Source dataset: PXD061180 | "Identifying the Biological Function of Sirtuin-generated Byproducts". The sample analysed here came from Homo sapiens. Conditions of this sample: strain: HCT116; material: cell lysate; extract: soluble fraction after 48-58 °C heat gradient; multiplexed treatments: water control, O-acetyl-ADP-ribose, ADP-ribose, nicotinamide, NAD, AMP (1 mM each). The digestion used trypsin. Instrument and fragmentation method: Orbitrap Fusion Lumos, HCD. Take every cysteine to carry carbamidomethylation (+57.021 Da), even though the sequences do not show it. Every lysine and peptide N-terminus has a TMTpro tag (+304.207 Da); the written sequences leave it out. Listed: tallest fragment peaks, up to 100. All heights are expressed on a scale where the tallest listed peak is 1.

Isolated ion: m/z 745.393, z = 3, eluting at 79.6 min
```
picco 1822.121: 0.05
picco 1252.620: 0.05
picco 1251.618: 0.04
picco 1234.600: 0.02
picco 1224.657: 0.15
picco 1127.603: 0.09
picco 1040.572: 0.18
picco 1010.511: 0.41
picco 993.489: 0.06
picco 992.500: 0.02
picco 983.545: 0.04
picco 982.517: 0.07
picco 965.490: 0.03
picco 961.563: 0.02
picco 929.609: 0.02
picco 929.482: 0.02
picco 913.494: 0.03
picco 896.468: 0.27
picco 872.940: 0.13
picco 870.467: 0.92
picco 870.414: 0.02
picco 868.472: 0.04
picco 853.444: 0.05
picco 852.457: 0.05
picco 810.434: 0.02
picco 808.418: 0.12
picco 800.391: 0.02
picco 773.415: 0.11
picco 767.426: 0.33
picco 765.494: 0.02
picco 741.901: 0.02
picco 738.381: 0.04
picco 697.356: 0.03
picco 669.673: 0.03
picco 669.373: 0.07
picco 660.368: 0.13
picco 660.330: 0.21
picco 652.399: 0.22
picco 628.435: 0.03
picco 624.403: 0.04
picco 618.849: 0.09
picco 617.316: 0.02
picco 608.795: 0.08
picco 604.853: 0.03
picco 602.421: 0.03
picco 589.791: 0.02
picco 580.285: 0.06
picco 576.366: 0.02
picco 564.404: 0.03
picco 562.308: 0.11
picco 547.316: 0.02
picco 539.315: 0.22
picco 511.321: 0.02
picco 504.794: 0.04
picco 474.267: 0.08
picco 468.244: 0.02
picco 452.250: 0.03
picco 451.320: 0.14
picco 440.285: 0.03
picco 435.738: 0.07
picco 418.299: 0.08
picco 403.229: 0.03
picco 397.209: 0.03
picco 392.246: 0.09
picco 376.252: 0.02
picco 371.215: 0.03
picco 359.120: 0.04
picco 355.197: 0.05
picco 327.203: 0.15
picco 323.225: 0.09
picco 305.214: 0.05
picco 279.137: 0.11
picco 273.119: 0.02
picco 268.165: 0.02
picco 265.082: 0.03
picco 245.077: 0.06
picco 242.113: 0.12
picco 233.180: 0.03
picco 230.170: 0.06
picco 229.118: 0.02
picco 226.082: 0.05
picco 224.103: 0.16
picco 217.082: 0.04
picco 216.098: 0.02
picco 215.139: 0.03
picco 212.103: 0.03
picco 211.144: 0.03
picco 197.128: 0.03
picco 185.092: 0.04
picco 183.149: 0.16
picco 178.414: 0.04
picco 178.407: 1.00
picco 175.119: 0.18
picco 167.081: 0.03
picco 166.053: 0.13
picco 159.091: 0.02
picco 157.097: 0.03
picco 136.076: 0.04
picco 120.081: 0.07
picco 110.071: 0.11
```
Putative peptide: SFIDENPSGLPIGEALDR
Est. probability: 99%
Modifications: only the fixed ones
Backbone bonds with an ion: 15 of 17
Species: Homo sapiens
Termini: one end was not made by the enzyme
Order taken from the database: G13-E14, L16-D17
Assigned peaks:
  175.119 y1
  403.229 y3
  474.267 y4
  660.330 y6
  773.415 y7
  870.467 y8
  435.738 y8²⁺
  983.545 y9
  1040.572 y10
  1127.603 y11
  1224.657 y12
  392.246 b1
  539.315 b2
  652.399 b3
  767.426 b4
  896.468 b5
  1010.511 b6
  1251.618 b9
  273.119 y2-NH3
  852.457 y8-H2O
  853.444 y8-NH3
  992.500 b6-H2O
  993.489 b6-NH3
  1234.600 b9-NH3
  511.321 a2
  624.403 a3
  868.472 a5
  982.517 a6
  157.097 PS-CO internal
  167.081 PS-H2O internal
  183.149 LP-CO internal
  185.092 PS internal
  211.144 LP internal
  212.103 NP internal
  217.082 DE-CO internal
  224.103 PSG-H2O internal
  229.118 ID internal
  242.113 PSG internal
  245.077 DE internal
  268.165 GLP internal
  355.197 PSGL internal
  359.120 DEN internal
  397.209 PIGE internal
  452.250 PSGLP internal
  468.244 PIGEA internal
  120.081 imm F
  305.214 whole tag
  1252.620 b9 13C